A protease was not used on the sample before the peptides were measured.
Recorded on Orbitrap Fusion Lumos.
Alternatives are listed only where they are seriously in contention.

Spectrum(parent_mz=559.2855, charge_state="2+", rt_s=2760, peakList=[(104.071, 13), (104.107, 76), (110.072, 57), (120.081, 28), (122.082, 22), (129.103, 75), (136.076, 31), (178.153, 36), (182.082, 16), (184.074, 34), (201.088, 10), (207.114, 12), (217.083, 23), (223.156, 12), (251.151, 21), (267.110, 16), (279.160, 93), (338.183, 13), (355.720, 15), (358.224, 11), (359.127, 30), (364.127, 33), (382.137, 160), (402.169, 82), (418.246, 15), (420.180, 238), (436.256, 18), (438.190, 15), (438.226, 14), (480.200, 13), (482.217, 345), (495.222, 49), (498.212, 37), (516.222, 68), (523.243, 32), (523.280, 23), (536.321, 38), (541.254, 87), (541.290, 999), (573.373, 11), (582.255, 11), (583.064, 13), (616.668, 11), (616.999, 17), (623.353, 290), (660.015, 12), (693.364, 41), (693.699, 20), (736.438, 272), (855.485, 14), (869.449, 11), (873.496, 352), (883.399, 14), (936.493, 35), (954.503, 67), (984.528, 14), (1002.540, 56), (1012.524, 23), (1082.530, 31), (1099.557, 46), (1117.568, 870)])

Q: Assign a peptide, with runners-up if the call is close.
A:
1. DEHLSVVRY (0.99)

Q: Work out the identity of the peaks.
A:
- y1, 182.082
- y2, 338.183
- y4, 536.321
- y5, 623.353
- y6, 736.438
- y7, 873.496
- y8, 1002.540
- b3, 382.137
- b4, 495.222
- b5, 582.255
- b8, 936.493
- y7-H2O, 855.485
- y8-H2O, 984.528
- b3-H2O, 364.127
- a2, 217.083
- p, 1117.568
- H immonium, 110.072
- Y immonium, 136.076

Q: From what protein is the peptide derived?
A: Cytosolic Fe-S cluster assembly factor NUBP1 (NUBP1, P53384), residues 178 to 186.

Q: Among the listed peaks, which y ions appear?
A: y1, y2, y4, y5, y6, y7 and y8.

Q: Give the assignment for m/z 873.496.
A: m/z 873.496, ion y7, the last 7 residues (HLSVVRY), charge 1+.

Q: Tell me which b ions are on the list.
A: b3, b4, b5 and b8.